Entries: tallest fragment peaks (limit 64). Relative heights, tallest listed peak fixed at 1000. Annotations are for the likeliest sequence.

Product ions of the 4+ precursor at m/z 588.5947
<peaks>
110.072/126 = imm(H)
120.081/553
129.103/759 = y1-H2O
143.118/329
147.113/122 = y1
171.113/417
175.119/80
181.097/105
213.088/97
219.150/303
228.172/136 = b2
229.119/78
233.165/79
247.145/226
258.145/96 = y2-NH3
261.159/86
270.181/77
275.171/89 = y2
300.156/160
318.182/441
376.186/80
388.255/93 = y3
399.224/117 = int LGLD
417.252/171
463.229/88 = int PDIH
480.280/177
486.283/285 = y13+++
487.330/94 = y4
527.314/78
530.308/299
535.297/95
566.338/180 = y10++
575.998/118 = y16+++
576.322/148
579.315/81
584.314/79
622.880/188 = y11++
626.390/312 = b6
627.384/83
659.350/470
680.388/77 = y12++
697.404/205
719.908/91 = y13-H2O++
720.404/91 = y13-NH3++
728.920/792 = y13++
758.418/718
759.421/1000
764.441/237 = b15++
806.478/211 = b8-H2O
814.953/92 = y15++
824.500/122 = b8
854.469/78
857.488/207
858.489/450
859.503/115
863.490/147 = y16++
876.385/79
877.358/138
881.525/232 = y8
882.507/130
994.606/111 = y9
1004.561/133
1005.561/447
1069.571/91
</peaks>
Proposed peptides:
#1 VKLGLDPTAPDIHLGHTVVLQK	99%
Modifications: none | Calculated mass: 2350.3373 Da | Cleavages seen: 15 of 21 | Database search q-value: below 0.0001 | Precursor neutral mass: 2350.350 Da

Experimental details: The sample was prepared from Desulfofundulus sp. TPOSR. Sample conditions: strain: TPOSR (DSM 110707); genome: GCF_011393055.1; material: cells; treatment: lactate (20 mM) as electron donor; time: mid-exponential phase. Protein cleavage by trypsin. The spectra come from Orbitrap Exploris 480, and fragmentation was by HCD.